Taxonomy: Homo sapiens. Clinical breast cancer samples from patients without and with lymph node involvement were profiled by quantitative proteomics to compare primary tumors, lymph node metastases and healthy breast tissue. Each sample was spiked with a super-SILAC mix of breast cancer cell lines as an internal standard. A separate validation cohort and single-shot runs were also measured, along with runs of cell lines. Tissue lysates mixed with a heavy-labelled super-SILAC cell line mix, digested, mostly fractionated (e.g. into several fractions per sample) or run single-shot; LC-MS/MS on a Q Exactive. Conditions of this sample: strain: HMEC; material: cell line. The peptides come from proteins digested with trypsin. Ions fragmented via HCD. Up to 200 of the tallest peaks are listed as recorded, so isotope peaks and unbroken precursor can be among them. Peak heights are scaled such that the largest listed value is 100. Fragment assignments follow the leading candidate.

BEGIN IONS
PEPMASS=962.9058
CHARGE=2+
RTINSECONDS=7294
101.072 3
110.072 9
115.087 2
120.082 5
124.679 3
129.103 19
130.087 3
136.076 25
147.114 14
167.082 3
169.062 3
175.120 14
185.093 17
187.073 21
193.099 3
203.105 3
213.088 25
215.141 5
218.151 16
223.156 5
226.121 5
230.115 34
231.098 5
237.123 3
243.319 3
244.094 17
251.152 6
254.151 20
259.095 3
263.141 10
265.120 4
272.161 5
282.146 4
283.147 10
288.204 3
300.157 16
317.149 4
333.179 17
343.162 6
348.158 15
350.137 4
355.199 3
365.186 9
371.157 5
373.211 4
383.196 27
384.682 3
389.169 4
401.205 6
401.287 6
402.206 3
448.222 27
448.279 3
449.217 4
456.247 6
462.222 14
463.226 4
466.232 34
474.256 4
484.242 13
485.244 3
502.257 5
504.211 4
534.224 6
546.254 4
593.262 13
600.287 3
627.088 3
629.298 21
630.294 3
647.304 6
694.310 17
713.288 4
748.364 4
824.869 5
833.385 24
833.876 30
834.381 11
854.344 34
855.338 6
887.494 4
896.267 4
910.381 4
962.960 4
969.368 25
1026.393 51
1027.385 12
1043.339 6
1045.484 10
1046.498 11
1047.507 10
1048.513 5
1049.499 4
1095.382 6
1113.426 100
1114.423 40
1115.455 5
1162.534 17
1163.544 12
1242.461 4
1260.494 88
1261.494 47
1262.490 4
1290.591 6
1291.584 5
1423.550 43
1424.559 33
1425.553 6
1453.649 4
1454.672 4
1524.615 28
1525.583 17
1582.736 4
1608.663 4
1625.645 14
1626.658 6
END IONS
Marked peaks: y1 = 147.114; y2 = 218.151; y3 = 333.179; y4 = 462.222; y5 = 593.262; y6 = 694.310; y7 = 854.344; y8 = 969.368; y9 = 1026.393; y10 = 1113.426; y11 = 1260.494; y12 = 1423.550; y13 = 1524.615; y14 = 1625.645; b2 = 187.073; b3 = 300.157; b4 = 401.205; b5 = 502.257; y1-H2O = 129.103; y1-NH3 = 130.087; b2-H2O = 169.062; b3-H2O = 282.146; b4-H2O = 383.196; b5-H2O = 484.242; b6-H2O = 647.304; a3 = 272.161; a4 = 373.211; a5 = 474.256; int. TT-H2O = 185.093; int. TT = 203.105; int. IT = 215.141; int. TY-CO = 237.123; int. TY = 265.120; F immonium = 120.082; Y immonium = 136.076; b4 iso1 = 402.206; y4 iso1 = 463.226; b5-H2O iso1 = 485.244; y10 iso1 = 1114.423; y11 iso1 = 1261.494; y11 iso2 = 1262.490; y12 iso1 = 1424.559; y12 iso2 = 1425.553; y14 iso1 = 1626.658
Rank 1: EGITTYFSGN[Deamidated]C[Carbamidomethyl]TMEDAK
Confidence in the match: 0.99
Also possible: none
PTMs: deamidation on N10 and carbamidomethylation on C11
Molecular formula: C80H121N19O32S2
Precursor mass error: +5.4 ppm
Backbone bonds with an ion: 15 of 16
Species: Homo sapiens
Measured neutral mass: 1923.797 Da
Order taken from the database: E1-G2